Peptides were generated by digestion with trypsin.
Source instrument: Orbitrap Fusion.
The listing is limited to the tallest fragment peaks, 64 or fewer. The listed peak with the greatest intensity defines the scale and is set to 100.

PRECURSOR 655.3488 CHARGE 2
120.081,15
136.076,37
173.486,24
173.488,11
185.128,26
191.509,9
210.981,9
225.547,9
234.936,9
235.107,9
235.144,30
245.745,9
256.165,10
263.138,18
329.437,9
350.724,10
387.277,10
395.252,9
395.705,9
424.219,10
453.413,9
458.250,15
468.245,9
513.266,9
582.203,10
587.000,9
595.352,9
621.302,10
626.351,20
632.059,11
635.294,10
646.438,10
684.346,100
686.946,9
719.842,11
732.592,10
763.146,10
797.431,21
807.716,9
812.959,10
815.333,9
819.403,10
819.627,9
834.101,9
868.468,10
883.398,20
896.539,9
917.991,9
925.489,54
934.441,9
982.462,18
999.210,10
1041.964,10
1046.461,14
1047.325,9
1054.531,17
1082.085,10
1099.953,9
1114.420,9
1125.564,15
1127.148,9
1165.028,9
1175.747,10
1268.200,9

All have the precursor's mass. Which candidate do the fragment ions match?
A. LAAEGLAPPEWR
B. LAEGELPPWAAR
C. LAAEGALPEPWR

C fits best. In terms of matched b and y ions, the counts are 8 for A, 2 for B and 11 for C.

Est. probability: 99%
Peak labels: y3 458.250, y5 684.346, y6 797.431, y7 868.468, y8 925.489, y9 1054.531, y10 1125.564, b2 185.128, b3 256.165, b6 513.266, b7 626.351, b5-H2O 424.219